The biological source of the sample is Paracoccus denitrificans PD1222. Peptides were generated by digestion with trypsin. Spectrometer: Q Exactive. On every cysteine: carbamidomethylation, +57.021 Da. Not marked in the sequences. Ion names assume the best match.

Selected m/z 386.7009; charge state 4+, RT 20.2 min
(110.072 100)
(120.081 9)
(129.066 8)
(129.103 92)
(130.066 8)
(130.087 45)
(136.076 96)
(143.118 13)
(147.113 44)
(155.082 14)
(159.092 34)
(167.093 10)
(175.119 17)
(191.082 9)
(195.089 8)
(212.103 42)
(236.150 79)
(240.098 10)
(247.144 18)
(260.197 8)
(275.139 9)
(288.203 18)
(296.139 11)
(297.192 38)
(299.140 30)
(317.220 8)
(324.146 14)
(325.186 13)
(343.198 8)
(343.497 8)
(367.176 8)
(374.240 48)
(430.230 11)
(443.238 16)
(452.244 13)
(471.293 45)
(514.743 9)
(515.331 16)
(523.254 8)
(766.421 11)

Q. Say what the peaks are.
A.
- H immonium, 110.072
- y1-H2O, 129.103
- y1-NH3, 130.087
- Y immonium, 136.076
- y1, 147.113
- int. PG, 155.082
- W immonium, 159.092
- int. GH-CO, 167.093
- int. GH, 195.089
- int. PGG, 212.103
- y5++, 236.150
- y2, 260.197
- b2-NH3, 275.139
- y3, 317.220
- int. WH, 324.146
- int. PGGI, 325.186
- y4, 374.240
- y9-H2O++, 443.238
- y9++, 452.244
- y5, 471.293
- y8, 766.421

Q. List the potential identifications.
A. KYYWHTGHPGGIK
Estimated confidence: 99%

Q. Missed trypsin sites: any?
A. Cleavage did not occur after K1; the total is 1.

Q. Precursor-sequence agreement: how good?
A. The calculated m/z comes out at 386.7006, for an error of +0.8 ppm.